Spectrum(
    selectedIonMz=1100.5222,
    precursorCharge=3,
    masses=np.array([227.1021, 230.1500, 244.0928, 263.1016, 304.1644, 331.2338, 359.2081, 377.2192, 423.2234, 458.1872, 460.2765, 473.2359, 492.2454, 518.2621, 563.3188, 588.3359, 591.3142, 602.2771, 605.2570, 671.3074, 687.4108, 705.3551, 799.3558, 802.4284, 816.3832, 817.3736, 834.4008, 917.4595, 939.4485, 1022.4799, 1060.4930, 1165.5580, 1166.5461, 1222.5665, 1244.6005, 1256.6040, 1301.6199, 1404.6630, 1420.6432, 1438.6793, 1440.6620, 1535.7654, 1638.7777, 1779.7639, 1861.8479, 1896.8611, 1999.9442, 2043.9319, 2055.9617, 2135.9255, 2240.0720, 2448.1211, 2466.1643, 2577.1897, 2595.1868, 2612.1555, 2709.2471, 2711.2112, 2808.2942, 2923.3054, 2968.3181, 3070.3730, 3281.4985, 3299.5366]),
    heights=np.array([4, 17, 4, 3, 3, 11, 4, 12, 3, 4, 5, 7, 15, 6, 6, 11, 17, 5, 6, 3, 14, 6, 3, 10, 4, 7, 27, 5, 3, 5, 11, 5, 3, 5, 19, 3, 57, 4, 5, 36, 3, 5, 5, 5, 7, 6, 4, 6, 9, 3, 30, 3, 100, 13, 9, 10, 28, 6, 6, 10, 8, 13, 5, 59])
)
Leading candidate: TKFDVNEPEPVFEESLHGPTEDDVGAELAK
Est. probability: 0.99
Precursor mass error: -2.1 ppm | Intensity explained: 84% | Cleavages seen: 19 of 29 | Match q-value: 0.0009
Ions assigned: int. EP 227.1021 | b2 230.1500 | int. NE 244.0928 | int. FD 263.1016 | y3 331.2338 | b3-18 359.2081 | b3 377.2192 | int. PEPV 423.2234 | int. DVNE 458.1872 | y4 460.2765 | int. EPVF 473.2359 | b4 492.2454 | a5 563.3188 | y6 588.3359 | b5 591.3142 | int. PVFEE 602.2771 | y7 687.4108 | b6 705.3551 | y8 802.4284 | b7-18 816.3832 | b7-17 817.3736 | b7 834.4008 | y9 917.4595 | y19^2 1022.4799 | b9 1060.4930 | y12 1244.6005 | b11 1256.6040 | y13 1301.6199 | y26^2 1404.6630 | b26^2 1420.6432 | y14 1438.6793 | y16 1638.7777 | y18 1896.8611 | y19 2043.9319 | b18 2055.9617 | y21 2240.0720 | y23 2466.1643 | y24-18 2577.1897 | y24 2595.1868 | y25 2709.2471 | y26 2808.2942 | p 3299.5366

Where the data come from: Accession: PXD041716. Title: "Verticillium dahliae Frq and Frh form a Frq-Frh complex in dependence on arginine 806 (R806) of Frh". Biological source: Verticillium dahliae JR2. Sample conditions: strain: JR2; material: mycelium; medium: simulated xylem medium; time: 2 days; extract: GFP pull-down eluate. Protease used: trypsin. Instrument | Q Exactive HF. Fragments with a clear isotope pattern were recalculated as singly charged ions.